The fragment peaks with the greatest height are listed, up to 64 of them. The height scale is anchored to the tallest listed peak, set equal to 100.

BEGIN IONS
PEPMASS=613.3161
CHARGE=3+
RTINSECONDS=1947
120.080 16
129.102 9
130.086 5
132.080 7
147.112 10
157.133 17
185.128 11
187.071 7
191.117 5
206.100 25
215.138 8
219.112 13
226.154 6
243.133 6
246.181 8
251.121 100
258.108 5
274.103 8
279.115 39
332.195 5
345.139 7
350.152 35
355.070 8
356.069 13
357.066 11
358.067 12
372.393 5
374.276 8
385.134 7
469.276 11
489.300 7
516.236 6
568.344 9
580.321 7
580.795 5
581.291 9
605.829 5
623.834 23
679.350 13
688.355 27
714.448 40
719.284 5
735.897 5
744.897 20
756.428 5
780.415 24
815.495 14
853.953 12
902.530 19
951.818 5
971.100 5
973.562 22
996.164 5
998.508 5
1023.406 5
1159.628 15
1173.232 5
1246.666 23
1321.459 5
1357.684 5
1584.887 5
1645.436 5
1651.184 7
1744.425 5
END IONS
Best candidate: MFALESGEASTPKDKVK
Certainty: very high
PTMs: none | Formula: C80H132N20O27S | Calculated monoisotopic mass: 1836.9292 Da | Intensity explained: 78% | Neutral mass: 1836.926 Da | Order not shown by the fragments: G7-E8, P12-K13
Identified fragments: y1 at 147.112, y2 at 246.181, y3 at 374.276, y4 at 489.300, y6 at 714.448, y7 at 815.495, y8 at 902.530, y9 at 973.562, y11 at 1159.628, y11++ at 580.321, y12 at 1246.666, y12++ at 623.834, y13++ at 688.355, y14++ at 744.897, y15++ at 780.415, y16++ at 853.953, b2 at 279.115, b3 at 350.152, y1-H2O at 129.102, y1-NH3 at 130.086, y13-H2O at 1357.684, y13-H2O++ at 679.350, y14-H2O++ at 735.897, a2 at 251.121, AL-CO internal at 157.133, AL internal at 185.128, GE internal at 187.071, FA-CO internal at 191.117, LE-CO internal at 215.138, FA internal at 219.112, PK internal at 226.154, LE internal at 243.133, GEA internal at 258.108, ESG internal at 274.103, FAL internal at 332.195, SGEA internal at 345.139, PKDK internal at 469.276, PKDKV internal at 568.344, imm F at 120.080

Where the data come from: Proteolytic enzyme: trypsin. Data acquired on Orbitrap Fusion.